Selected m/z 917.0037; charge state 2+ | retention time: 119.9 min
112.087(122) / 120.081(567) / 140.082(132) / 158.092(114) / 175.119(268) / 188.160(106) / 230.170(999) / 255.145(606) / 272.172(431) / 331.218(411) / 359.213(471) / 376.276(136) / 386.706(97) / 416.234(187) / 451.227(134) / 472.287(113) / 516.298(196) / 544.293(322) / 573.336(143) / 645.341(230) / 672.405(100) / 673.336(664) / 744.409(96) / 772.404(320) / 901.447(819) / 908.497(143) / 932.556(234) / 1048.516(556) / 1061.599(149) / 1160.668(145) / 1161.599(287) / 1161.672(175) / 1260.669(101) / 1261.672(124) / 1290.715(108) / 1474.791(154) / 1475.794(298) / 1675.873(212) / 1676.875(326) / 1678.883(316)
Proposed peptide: [TMT6plex]-EGQEVEFLVTSLPR [0.99]
Mods: a TMT 6/10/11-plex tag on the N-terminus | Formula: C79[13C]4H134N19[15N]O26 | Monoisotopic mass: 1831.9883 Da | Precursor error: +2.5 ppm | Explained intensity: 83% | Bonds covered: 12 of 13 | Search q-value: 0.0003 | Protein: Laminin subunit beta-2 (Lamb2, Q61292) | Position in protein: 607-620 | Precursor neutral mass: 1831.993 Da
Annotation: 112.087 [immonium R-NH3], 120.081 [immonium F], 158.092 [y1-NH3+], 175.119 [y1+], 230.170 [intact tag], 255.145 [y2-NH3+], 272.172 [y2+], 331.218 [a1+], 359.213 [b1+], 416.234 [b2+], 472.287 [y4+], 516.298 [a3+], 544.293 [b3+], 573.336 [y5+], 645.341 [a4+], 672.405 [y6+], 673.336 [b4+], 744.409 [a5+], 772.404 [b5+], 901.447 [b6+], 908.497 [parent-NH3++], 932.556 [y8+], 1048.516 [b7+], 1061.599 [y9+], 1160.668 [y10+], 1161.599 [b8+], 1161.672 [y10+ isotope], 1260.669 [b9+], 1261.672 [b9+ isotope], 1474.791 [y13+]

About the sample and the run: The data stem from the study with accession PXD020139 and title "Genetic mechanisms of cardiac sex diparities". Sample from Mus musculus. Recorded for this sample: material: heart; mixed conditions: sexes and strains or genotypes in one TMT set; fraction: 3. Protein digestion was performed with trypsin. Instrument: Q Exactive HF (fragmentation by HCD).